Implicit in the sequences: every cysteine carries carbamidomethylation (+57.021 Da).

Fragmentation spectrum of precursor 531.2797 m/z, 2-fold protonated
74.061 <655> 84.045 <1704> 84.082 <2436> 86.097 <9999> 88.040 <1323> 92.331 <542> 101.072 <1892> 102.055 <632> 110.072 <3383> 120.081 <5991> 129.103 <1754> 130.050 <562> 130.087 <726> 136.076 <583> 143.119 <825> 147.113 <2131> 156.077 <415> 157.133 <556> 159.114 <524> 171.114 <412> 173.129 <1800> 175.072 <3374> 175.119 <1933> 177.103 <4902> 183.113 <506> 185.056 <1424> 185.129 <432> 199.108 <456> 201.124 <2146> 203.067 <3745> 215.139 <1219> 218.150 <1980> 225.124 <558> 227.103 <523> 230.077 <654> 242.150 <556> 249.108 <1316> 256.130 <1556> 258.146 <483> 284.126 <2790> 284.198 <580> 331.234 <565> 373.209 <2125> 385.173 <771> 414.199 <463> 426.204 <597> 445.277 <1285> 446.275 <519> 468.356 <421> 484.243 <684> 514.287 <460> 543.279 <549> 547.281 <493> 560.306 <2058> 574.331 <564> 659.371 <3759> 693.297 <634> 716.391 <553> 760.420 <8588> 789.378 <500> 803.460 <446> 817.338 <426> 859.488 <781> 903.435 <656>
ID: DSVTVDNLAK
Posterior probability: 99%
PTMs: none
Error: +4.5 ppm
Explained intensity: 57%
Backbone bonds with an ion: 8 of 9
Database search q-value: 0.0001
Precursor neutral mass: 1060.545 Da
Order not shown by the fragments: D1-S2
Fragment annotation: 147.11 [y1] | 218.15 [y2] | 331.23 [y3] | 445.28 [y4] | 560.31 [y5] | 659.37 [y6] | 760.42 [y7] | 859.49 [y8] | 203.07 [b2] | 129.10 [y1-H2O] | 130.09 [y1-NH3] | 201.12 [y2-NH3] | 543.28 [y5-NH3] | 185.06 [b2-H2O] | 284.13 [b3-H2O] | 385.17 [b4-H2O] | 484.24 [b5-H2O] | 88.04 [a1] | 175.07 [a2] | 157.13 [int(LA-CO)] | 185.13 [int(LA)] | 230.08 [int(DN)] | 414.20 [int(DNLA)] | 74.06 [imm T] | 84.08 [imm K-NH3] | 86.10 [imm L/I]

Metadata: The sample material stems from Mus musculus. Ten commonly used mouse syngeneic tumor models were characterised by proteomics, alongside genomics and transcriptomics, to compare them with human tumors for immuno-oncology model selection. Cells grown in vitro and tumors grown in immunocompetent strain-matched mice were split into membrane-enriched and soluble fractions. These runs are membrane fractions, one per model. Recorded for this sample: strain: F9; tumor type: teratocarcinoma; extract: membrane-enriched fraction. Protein digestion was performed with trypsin. Fragmentation: HCD; instrument: Q Exactive.